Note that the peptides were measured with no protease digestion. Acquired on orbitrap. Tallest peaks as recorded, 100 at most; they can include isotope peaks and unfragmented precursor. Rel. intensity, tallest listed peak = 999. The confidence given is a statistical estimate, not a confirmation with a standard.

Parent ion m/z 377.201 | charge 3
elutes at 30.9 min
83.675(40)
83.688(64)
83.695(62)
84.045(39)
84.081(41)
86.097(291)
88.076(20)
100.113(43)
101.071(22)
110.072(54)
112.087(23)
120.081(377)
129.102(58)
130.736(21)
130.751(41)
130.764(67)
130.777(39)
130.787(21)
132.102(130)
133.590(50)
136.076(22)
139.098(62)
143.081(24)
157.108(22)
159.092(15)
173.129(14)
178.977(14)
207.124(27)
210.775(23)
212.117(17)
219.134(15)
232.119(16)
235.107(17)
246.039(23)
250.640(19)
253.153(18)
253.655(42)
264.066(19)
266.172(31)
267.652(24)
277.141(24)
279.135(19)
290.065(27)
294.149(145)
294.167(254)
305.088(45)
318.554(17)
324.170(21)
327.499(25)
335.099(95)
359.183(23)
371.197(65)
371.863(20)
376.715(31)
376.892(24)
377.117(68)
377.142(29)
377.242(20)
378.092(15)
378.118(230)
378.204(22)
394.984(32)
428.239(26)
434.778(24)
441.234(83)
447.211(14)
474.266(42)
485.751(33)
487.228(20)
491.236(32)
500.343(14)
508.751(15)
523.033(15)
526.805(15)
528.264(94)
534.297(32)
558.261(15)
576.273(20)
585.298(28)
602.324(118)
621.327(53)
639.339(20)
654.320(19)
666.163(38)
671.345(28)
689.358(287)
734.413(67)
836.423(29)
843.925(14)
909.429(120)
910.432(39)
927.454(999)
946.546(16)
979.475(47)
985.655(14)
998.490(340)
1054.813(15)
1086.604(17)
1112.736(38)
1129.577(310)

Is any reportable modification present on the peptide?
Negative.

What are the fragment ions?
84.05 imm(Q-NH3) | 86.10 imm(L/I) | 101.07 imm(Q) | 110.07 imm(H) | 112.09 imm(R-NH3) | 120.08 imm(F) | 132.10 y1 | 212.12 b3-H2O(2+) | 235.11 int FS | 266.17 a2 | 277.14 b2-NH3 | 294.17 b2 | 371.20 p-H2O(3+) | 441.23 b3 | 474.27 y4 | 487.23 int SQRD | 491.24 b8-NH3(2+) | 528.26 b4 | 585.30 y5-NH3 | 602.32 y5 | 671.35 y6-H2O | 689.36 y6 | 836.42 y7 | 927.45 b7 | 998.49 b8 | 1129.58 p

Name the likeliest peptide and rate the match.
  RHFSQRDAL, probability 99%

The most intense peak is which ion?
The peak at m/z 927.454 is b7: the first 7 residues (RHFSQRD), charge 1+.